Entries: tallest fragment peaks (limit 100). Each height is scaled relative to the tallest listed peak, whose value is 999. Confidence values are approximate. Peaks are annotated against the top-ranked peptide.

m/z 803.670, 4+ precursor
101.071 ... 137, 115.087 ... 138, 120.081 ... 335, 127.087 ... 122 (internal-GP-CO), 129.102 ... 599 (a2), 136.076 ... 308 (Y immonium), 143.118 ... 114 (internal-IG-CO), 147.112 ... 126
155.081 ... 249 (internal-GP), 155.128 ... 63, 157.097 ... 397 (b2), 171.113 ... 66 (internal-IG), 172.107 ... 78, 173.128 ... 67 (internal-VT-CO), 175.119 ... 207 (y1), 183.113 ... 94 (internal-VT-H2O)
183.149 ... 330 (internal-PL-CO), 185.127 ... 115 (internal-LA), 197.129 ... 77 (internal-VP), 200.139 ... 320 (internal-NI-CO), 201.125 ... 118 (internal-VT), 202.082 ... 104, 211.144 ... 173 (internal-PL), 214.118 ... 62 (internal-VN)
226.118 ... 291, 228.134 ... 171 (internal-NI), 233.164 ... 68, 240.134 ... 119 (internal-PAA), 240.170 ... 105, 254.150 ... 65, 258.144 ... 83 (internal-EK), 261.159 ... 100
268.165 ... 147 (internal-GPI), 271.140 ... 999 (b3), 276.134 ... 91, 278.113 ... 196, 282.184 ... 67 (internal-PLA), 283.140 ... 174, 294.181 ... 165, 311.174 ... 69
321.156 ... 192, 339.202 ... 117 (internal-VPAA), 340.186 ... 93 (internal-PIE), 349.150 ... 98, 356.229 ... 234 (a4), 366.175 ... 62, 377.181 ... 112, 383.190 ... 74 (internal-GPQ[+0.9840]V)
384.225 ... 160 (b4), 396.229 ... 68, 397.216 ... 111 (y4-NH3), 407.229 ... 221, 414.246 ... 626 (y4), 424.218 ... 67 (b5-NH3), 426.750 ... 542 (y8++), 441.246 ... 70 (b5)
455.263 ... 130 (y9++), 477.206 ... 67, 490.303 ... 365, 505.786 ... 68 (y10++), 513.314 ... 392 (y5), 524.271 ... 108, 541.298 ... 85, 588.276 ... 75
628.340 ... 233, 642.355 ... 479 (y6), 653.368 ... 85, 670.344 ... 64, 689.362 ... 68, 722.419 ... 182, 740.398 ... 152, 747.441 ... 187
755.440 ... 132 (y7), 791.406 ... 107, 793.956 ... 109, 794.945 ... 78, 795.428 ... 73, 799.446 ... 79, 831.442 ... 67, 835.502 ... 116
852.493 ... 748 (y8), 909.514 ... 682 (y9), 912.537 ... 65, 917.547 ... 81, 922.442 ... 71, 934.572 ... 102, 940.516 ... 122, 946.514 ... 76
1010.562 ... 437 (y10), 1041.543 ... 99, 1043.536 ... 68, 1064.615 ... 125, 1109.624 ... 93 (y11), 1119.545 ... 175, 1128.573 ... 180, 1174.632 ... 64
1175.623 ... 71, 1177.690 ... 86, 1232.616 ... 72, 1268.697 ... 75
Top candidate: GVNIGGAGSYIYEKPLAEGPQ[+0.9840]VTGPIEVPAAR (65%); GVNIGGAGSYIYEKPLAEGPQVTGPIEVPAAR with an M+1 precursor (20%)
The 1 Da shift has two readings: isotope or deamidation.
From protein: Cysteine-rich protein 2 (CRIP2, P52943)

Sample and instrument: The sample was prepared from Homo sapiens. Recorded for this sample: material: prostate tissue, FFPE radical prostatectomy; method: Super-SILAC spike-in standard, Q Exactive; extract: whole cell protein extract, FASP digest, SAX fractionation. For digestion, trypsin was used. Fragmentation used: HCD.